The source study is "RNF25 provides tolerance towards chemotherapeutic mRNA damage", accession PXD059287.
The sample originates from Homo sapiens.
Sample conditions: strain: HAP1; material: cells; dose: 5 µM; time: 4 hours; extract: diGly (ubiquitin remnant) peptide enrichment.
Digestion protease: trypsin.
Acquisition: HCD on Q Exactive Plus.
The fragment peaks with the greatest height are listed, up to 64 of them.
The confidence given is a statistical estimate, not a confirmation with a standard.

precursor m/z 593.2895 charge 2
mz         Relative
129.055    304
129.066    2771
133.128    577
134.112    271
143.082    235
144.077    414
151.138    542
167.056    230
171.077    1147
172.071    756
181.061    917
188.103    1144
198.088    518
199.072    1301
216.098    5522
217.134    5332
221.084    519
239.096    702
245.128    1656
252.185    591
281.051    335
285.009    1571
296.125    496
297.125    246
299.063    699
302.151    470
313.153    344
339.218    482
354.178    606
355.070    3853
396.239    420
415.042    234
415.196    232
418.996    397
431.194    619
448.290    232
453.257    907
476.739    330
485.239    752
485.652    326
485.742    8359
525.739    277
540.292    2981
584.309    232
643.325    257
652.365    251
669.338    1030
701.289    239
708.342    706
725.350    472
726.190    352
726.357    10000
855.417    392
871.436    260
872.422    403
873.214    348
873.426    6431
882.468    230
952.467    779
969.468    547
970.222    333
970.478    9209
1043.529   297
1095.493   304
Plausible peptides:
1) TNPFGESGGSTK(+4) 0.99
Mods: a SILAC label on K12
Chemical formula: C49H72[2H]4N14O20
Calculated mass: 1184.5611 Da
Matched intensity: 73%
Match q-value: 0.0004
Protein: DCC-interacting protein 13-alpha (APPL1, Q9UKG1)
Taxon: Homo sapiens
Measured neutral mass: 1184.564 Da
Order not shown by the fragments: T1-N2
Peak annotations:
133.128	y1-H2O
134.112	y1-NH3
151.138	y1
188.103	a2
198.088	b2-H2O
199.072	b2-NH3
216.098	b2
217.134	int. PF-CO
245.128	int. PF
252.185	y2
296.125	b3-NH3
302.151	int. PFG
313.153	b3
339.218	y3
396.239	y4
431.194	int. PFGE
453.257	y5
476.739	y10-H2O²⁺
485.742	y10²⁺
540.292	y6
669.338	y7
708.342	y8-H2O
726.357	y8
855.417	y9-H2O
873.426	y9
952.467	y10-H2O
970.478	y10